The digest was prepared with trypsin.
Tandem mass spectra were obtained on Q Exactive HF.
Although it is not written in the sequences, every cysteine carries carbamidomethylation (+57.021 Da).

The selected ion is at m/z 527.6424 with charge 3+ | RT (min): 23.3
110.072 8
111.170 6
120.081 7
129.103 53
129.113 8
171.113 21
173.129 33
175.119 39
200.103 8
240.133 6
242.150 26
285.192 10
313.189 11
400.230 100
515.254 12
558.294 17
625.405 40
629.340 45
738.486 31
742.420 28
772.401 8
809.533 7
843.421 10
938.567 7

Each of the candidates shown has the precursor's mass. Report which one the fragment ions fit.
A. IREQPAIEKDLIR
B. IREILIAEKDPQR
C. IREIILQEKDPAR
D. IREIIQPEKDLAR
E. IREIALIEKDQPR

The answer is B, IREILIAEKDPQR.

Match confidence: 99%
Peak assignments: 175.119 = y1, 400.230 = y3, 515.254 = y4, 772.401 = y6, 843.421 = y7, 625.405 = b5, 738.486 = b6, 809.533 = b7, 938.567 = b8, 129.113 = Imm-R
Likely co-fragmented peptide: LGAAIAATNPR/2 at m/z 527.80, with 171.113 = b2, 242.150 = b3, 313.189 = b4, 629.340 = y6, 742.420 = y7